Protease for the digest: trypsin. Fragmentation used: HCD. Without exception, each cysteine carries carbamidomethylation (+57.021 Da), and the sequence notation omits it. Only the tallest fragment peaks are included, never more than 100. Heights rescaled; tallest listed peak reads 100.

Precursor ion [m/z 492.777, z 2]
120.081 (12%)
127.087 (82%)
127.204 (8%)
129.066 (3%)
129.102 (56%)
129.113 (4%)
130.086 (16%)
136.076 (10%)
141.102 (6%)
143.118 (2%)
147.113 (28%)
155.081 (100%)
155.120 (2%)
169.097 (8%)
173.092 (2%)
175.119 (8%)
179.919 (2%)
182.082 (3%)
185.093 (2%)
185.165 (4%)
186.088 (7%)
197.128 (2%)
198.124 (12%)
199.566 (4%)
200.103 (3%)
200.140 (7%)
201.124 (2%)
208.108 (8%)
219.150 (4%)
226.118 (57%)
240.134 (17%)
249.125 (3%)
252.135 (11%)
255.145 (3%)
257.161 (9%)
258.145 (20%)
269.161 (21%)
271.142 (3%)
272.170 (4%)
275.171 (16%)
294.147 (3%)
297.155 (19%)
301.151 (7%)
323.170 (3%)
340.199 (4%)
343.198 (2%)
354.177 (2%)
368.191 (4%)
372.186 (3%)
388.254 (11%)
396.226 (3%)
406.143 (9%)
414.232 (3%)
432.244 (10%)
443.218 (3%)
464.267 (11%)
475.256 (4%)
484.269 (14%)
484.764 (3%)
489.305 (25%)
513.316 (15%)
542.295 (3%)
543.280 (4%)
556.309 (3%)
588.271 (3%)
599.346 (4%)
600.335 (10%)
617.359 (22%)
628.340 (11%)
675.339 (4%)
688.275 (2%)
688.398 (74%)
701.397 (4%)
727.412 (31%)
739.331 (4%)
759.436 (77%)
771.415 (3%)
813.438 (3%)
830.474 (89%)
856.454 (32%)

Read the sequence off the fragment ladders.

Precursor record: m/z 492.777 | charge 2+ | neutral mass 983.539 Da.

In the y series, reading runs from the C-terminus and begins at water plus a proton (19.018):
y1 147.113: +128.095 = K
y2 275.171: +128.058 = Q
y3 388.254: +113.083 = L/I
y4 489.305: +101.051 = T
y5 617.359: +128.054 = Q
y6 688.398: +71.039 = A
y7 759.436: +71.038 = A
y8 830.474: +71.038 = A
MH+ - last y ion: 154.07 = a gap (could be G + P, in either order)

For the b series, read from the N-terminus and start from a proton (1.007):
b2 155.081: +154.074 = a gap (could be G + P, in either order)
b3 226.118: +71.037 = A
b4 297.155: +71.037 = A
b5 368.191: +71.036 = A

Together the steps give <154.074>AAAQTLQK, with each open stretch written as its mass. Any L could be I.

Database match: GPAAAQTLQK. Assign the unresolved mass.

The gap of 154.074 is GP, calculated 154.074.
Calculated mass 983.540 Da; observed 983.539 Da.

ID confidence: near certain, 99%
Assignments: 155.081 b2+, 830.474 y8+, 127.087 a2+, 759.436 y7+, 688.398 y6+, 226.118 b3+, 129.102 y1-H2O+, 147.113 y1+, 489.305 y4+, 617.359 y5+, 269.161 a4+, 258.145 y2-NH3+, 297.155 b4+, 240.134 internal PAA, 275.171 y2+, 130.086 y1-NH3+, 198.124 a3+, 464.267 y9++, 388.254 y3+, 600.335 y5-NH3+, 257.161 y2-H2O+, 169.097 internal PA, 208.108 b3-H2O+, 301.151 internal AQT, 141.102 internal PA-CO, 599.346 y5-H2O+, 340.199 a5+, 368.191 b5+, 372.186 internal AAQT, 200.103 internal AQ, 271.142 internal AAQ, 414.232 internal AQTL, 813.438 y8-NH3+, 343.198 internal QTL